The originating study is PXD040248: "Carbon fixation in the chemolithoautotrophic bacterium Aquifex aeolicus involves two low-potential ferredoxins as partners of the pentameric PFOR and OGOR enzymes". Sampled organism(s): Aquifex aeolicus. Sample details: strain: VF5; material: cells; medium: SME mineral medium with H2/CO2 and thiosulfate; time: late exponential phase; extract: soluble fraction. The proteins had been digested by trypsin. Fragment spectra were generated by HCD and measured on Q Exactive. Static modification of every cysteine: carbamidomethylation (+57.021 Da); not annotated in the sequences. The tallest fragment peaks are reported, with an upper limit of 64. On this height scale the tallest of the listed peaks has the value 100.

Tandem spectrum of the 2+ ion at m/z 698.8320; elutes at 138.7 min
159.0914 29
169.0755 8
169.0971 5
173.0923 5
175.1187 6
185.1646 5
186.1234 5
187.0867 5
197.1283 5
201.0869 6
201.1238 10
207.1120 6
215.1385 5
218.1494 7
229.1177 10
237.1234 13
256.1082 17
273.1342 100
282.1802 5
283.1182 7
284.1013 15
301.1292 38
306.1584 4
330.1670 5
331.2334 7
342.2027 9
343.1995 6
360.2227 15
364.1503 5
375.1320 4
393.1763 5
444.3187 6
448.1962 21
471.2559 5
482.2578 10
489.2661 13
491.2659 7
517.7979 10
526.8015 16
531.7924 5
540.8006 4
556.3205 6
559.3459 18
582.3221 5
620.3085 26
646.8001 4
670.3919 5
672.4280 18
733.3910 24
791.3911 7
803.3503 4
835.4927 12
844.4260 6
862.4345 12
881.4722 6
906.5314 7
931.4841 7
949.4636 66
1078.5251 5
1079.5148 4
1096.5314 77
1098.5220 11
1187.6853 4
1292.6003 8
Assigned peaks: a2 273.1342, y9 1096.5314, y8 949.4636, b2 301.1292, W immonium 159.0914, y5 620.3085, y6 733.3910, b3 448.1962, y3 360.2227, b2-NH3 284.1013, y4 489.2661, y7 862.4345, b2-H2O 283.1182, y3-NH3 343.1995, y7-H2O 844.4260, y4-H2O 471.2559, y9-H2O 1078.5251, int(SEL) 330.1670, int(FSE) 364.1503, int(MEN) 375.1320, y9-NH3 1079.5148
Ranked matches:
- NWFSELMENVK (confidence 99%)
Modifications: none; Formula: C63H93N15O19S; Precursor error: +0.1 ppm; Explained intensity: 59%; Bond coverage: 7 of 10; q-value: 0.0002; Taxon: Aquifex aeolicus